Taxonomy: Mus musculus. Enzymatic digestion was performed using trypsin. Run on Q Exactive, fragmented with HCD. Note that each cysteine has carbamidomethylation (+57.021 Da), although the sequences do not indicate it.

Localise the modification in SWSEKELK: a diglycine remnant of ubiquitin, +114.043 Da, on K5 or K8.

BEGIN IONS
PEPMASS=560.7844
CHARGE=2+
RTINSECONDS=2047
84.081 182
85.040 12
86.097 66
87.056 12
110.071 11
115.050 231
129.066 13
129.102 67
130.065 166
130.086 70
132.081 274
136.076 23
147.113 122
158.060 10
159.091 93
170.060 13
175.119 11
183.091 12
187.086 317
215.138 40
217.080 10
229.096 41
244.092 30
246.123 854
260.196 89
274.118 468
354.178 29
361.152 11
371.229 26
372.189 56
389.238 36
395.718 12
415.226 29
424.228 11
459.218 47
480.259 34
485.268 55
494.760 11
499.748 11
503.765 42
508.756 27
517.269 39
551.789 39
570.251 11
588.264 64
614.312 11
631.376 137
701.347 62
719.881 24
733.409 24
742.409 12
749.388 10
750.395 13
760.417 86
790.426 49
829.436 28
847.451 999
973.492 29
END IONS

Ion evidence (y1 at 147.113, y2 at 260.196 and y3 at 389.238) fits K5, not K8. The site turns out to be K5: SWSEK(gg)ELK.

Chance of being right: 99%
Ion assignments: [(84.081, "imm K-NH3"), (86.097, "imm L/I"), (129.102, "y1-H2O"), (130.086, "y1-NH3"), (147.113, "y1"), (159.091, "imm W"), (217.080, "int. SE"), (246.123, "a2"), (260.196, "y2"), (274.118, "b2"), (354.178, "int. EK(gg)-H2O"), (361.152, "b3"), (371.229, "y3-H2O"), (372.189, "int. EK(gg)"), (389.238, "y3"), (415.226, "y6-H2O^2+"), (424.228, "y6^2+"), (459.218, "int. SEK(gg)"), (485.268, "int. K(gg)EL"), (508.756, "y7-NH3^2+"), (517.269, "y7^2+"), (588.264, "int. SEK(gg)E"), (614.312, "int. EK(gg)EL"), (631.376, "y4"), (742.409, "y5-H2O"), (760.417, "y5"), (829.436, "y6-H2O"), (847.451, "y6")]